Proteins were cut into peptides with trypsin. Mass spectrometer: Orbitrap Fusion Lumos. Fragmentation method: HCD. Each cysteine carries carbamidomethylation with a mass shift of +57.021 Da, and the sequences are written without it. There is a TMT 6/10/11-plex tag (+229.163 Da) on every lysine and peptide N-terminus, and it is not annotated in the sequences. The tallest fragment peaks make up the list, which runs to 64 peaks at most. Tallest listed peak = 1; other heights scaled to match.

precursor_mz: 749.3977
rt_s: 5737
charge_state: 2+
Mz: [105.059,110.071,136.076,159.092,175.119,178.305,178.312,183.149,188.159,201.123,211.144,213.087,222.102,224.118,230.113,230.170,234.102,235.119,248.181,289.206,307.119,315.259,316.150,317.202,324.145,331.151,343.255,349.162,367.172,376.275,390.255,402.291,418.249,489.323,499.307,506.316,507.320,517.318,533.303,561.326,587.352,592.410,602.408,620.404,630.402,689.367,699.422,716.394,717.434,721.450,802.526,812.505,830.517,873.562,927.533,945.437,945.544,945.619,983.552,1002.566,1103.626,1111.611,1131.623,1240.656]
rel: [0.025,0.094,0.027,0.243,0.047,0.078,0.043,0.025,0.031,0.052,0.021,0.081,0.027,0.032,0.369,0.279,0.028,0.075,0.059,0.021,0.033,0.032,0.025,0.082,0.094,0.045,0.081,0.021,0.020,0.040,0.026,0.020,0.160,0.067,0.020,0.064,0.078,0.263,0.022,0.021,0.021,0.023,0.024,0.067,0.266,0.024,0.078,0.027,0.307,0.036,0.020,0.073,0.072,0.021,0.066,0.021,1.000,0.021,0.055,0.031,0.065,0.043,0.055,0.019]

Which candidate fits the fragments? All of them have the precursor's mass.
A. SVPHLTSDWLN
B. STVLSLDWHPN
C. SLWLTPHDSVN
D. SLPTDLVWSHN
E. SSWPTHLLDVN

B = STVLSLDWHPN. Count of matched b and y ions: 1 for A, 10 for B, 2 for C, 1 for D and 1 for E.

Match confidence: firm, 99%
Annotated peaks: 110.071 -> imm. H, 159.092 -> imm. W, 201.123 -> TV internal, 213.087 -> y2-NH3, 230.113 -> y2, 230.170 -> cleaved tag, 235.119 -> HP internal, 289.206 -> a1, 316.150 -> SLD internal, 317.202 -> b1, 324.145 -> WH internal, 349.162 -> y3-H2O, 367.172 -> y3, 390.255 -> a2, 418.249 -> b2, 489.323 -> a3, 499.307 -> b3-H2O, 517.318 -> b3, 602.408 -> a4, 630.402 -> b4, 699.422 -> b5-H2O, 717.434 -> b5, 802.526 -> a6, 812.505 -> b6-H2O, 830.517 -> b6, 927.533 -> b7-H2O, 945.544 -> b7, 1103.626 -> a8, 1131.623 -> b8